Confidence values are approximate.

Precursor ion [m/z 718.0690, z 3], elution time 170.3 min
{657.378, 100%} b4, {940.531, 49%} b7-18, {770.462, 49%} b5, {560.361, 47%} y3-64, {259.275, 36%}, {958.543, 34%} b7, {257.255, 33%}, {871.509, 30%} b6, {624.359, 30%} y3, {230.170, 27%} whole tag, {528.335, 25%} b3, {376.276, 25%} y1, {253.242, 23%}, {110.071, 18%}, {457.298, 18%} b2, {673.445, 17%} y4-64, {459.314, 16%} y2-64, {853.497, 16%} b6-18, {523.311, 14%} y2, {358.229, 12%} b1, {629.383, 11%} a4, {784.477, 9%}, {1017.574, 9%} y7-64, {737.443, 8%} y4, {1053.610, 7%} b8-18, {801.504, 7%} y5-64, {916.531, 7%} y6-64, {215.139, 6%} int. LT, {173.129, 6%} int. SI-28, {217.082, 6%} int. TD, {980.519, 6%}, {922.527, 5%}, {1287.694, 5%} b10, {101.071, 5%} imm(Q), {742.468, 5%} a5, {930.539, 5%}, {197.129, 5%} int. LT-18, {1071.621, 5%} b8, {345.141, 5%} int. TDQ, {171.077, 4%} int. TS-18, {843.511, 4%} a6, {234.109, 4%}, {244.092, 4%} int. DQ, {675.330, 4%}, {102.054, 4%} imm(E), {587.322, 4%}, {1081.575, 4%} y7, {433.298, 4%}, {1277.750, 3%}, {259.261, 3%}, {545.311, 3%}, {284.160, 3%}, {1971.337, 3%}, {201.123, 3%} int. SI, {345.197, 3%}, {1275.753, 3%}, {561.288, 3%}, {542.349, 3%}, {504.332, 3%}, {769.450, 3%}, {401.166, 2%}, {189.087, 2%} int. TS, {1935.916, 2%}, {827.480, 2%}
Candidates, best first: {"[+229.1629]-QVAELTSITDQLTM[+15.9949]K[+229.1629]": 0.99}
Bonds covered: 13 of 14 | Observed mass: 2151.185 Da | Residues whose order the peaks leave open: T9-D10

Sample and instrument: The material is from Mytilus galloprovincialis. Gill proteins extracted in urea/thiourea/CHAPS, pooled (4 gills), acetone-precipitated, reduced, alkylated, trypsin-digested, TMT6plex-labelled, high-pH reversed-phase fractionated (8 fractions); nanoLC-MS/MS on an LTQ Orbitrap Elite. Conditions of this sample: run type: fraction series; material: gills; mixed conditions: control, solvent control (acetone) and TDCPP 10 µg/L at 7 and 28 days; extract: high pH reversed-phase peptide fraction; fraction: fraction 5. The proteins had been digested by trypsin. Mass spectrometer: LTQ Orbitrap Elite.